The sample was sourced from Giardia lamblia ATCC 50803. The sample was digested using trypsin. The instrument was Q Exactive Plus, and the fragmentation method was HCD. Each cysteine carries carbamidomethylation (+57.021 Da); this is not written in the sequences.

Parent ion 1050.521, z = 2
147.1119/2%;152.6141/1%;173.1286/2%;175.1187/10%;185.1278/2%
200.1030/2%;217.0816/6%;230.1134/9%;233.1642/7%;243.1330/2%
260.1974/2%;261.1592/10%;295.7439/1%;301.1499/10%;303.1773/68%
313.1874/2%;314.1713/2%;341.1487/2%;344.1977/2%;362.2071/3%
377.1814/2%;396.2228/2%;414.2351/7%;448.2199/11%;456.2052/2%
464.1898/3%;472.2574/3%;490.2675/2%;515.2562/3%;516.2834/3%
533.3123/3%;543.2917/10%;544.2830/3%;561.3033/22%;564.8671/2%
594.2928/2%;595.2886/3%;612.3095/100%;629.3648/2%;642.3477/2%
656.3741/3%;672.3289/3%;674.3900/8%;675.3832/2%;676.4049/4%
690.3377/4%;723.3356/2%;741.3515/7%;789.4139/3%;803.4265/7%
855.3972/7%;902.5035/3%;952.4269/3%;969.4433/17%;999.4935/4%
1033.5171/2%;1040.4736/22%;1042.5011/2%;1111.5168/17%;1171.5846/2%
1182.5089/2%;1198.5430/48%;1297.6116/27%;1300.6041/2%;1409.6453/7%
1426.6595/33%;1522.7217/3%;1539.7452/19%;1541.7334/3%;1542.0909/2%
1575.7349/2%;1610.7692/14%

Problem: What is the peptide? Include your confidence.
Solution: LFTQAIEVSAANNEPPDQR [almost certain]

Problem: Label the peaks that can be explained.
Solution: y5 = 612.3095, y2 = 303.1773, y11 = 1198.5430, y13 = 1426.6595, y12 = 1297.6116, y9 = 1040.4736, b5 = 561.3033, y14 = 1539.7452, y8 = 969.4433, y10 = 1111.5168, y15 = 1610.7692, internal FTQA = 448.2199, y1 = 175.1187, internal TQA = 301.1499, b5-H2O = 543.2917, b2 = 261.1592, internal TQ = 230.1134, b6 = 674.3900, a2 = 233.1642, y7 = 855.3972, b7 = 803.4265, y6 = 741.3515, internal TQAI = 414.2351, b8 = 902.5035, b6-H2O = 656.3741, y4 = 515.2562, b3 = 362.2071, y14-NH3 = 1522.7217, y5-NH3 = 595.2886, b4-H2O = 472.2574, internal QAI = 313.1874, y5-H2O = 594.2928, b4 = 490.2675, b3-H2O = 344.1977, internal AI = 185.1278, y6-H2O = 723.3356, internal FTQ = 377.1814, internal IE = 243.1330, internal AIE = 314.1713, internal QA = 200.1030